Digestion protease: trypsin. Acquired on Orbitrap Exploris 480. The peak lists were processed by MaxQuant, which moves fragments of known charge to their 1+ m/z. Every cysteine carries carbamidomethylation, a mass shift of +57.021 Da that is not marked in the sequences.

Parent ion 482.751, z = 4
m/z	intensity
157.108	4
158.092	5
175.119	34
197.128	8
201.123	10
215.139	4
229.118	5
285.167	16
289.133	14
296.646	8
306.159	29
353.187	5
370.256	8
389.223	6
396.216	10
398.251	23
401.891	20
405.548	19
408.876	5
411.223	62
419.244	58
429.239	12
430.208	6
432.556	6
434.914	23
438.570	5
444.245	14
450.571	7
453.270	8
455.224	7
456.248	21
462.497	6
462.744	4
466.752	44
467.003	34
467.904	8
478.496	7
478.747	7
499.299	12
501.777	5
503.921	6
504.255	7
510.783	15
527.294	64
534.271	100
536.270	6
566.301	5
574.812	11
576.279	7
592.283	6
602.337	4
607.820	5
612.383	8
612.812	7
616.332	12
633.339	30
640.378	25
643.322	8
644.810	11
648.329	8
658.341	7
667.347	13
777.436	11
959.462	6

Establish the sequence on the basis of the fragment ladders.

The precursor is at m/z 482.751, its charge is 4+, and its neutral mass is 1926.975 Da.

Start at 19.018 (water plus a proton) and follow the y series from the C-terminus:
y1 175.119: +156.101 = R
y2 306.159: +131.040 = M
y3 419.244: +113.085 = L/I
y4 534.271: +115.027 = D
y5 633.339: +99.068 = V
Last y -> MH+ (whole peptide): 1294.64 = residues left unassigned

The b-ion series, read from the N-terminus, with a start of 1.007 (one proton):
b2 285.167: +284.160 = a gap, perhaps Q + R
b3 398.251: +113.084 = L/I
b4 527.294: +129.043 = E
b5 640.378: +113.084 = L/I
b6 777.436: +137.058 = H

Given the precursor mass, the b ion at 777.436 and the y ion at 633.339 break bonds that are 518.21 apart: residues left unassigned

These steps get as far as [284.160]LELH[518.21]VDLMR, leaving the gaps open. Mass does not tell L from I, so L stands for either.

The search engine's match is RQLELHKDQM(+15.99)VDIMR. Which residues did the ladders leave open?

284.160 Da is RQ, whose residues add up to 284.160.
518.21 Da is KDQM(+15.99), whose residues add up to 518.216.
Peptide mass: 1926.977 Da (calculated).

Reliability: high
Ions assigned: y1-H2O 157.108; y1-NH3 158.092; y1 175.119; DI-CO internal 201.123; DI internal 229.118; b2 285.167; y2-NH3 289.133; y2 306.159; a3 370.256; b6²⁺ 389.223; b3 398.251; y3 419.244; y10³⁺ 430.208; b10³⁺ 432.556; b7²⁺ 453.270; parent-CH4SO⁴⁺ 466.752; parent-CH4SO⁴⁺ isotope 467.003; y11³⁺ 467.904; parent-NH3⁴⁺ 478.496; parent-NH3⁴⁺ isotope 478.747; a4 499.299; b8-H2O²⁺ 501.777; b12³⁺ 503.921; b12³⁺ isotope 504.255; b8²⁺ 510.783; b4 527.294; y4 534.271; b9-NH3²⁺ 566.301; b9²⁺ 574.812; y9²⁺ 576.279; a5 612.383; y10-CH4SO²⁺ 612.812; y5 633.339; b5 640.378; y10²⁺ 644.810; b10²⁺ 648.329; b6 777.436; y8-CH4SO 959.462